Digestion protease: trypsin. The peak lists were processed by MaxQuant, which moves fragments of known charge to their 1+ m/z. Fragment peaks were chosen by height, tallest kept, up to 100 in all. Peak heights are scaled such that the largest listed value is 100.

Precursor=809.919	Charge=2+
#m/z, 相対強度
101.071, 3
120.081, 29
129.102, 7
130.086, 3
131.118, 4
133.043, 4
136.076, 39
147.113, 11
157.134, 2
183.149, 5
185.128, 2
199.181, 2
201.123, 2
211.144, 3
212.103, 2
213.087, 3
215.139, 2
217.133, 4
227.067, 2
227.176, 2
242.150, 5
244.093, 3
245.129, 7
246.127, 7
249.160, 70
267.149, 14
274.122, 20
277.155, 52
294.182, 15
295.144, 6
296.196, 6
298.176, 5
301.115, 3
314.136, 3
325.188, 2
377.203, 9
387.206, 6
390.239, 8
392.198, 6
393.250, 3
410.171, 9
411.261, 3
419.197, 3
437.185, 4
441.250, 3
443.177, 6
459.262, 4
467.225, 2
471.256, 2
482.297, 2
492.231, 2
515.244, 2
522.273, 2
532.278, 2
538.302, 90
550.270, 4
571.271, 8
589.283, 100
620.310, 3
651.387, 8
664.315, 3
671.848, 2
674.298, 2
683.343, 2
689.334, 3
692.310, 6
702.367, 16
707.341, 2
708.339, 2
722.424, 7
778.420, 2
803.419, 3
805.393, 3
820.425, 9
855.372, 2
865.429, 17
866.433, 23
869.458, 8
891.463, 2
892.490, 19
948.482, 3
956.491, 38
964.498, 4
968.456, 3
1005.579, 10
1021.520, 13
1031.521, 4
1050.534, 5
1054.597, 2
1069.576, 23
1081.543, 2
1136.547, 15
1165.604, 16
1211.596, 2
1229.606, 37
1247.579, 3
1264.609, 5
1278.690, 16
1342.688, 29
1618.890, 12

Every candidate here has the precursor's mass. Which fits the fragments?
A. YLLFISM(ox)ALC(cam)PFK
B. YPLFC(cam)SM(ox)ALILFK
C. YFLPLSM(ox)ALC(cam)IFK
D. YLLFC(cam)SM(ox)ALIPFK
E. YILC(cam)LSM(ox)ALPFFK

E (YILC(cam)LSM(ox)ALPFFK). Matched b and y ion counts: 7 for A, 2 for B, 2 for C, 7 for D and 17 for E.

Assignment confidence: 99%
Peak annotations:
y4	538.302
a2	249.160
b2	277.155
imm. Y	136.076
y8	956.491
y10	1229.606
y11	1342.688
imm. F	120.081
y9	1069.576
int. LC(cam)	274.122
y8-CH4SO	892.490
y11-CH4SO	1278.690
y10-CH4SO	1165.604
y2	294.182
int. FF-CO	267.149
y1	147.113
y9-CH4SO	1005.579
y5	651.387
b3	390.239
y7	869.458
int. LC(cam)-CO	246.127
y6	722.424
int. PF	245.129
y1-H2O	129.102
int. FF	295.144
int. ILC(cam)	387.206
int. PFF	392.198
int. LP-CO	183.149
b4	550.270
imm. C(cam)	133.043
int. PF-CO	217.133
y3	441.250
int. LP	211.144
b8	968.456
y1-NH3	130.086
int. LSM(ox)A	419.197
y10-H2O	1211.596
a4	522.273
int. LS	201.123
int. AL-CO	157.134
b9	1081.543
int. IL-CO	199.181
int. AL	185.128
int. IL	227.176
y11(2+)	671.848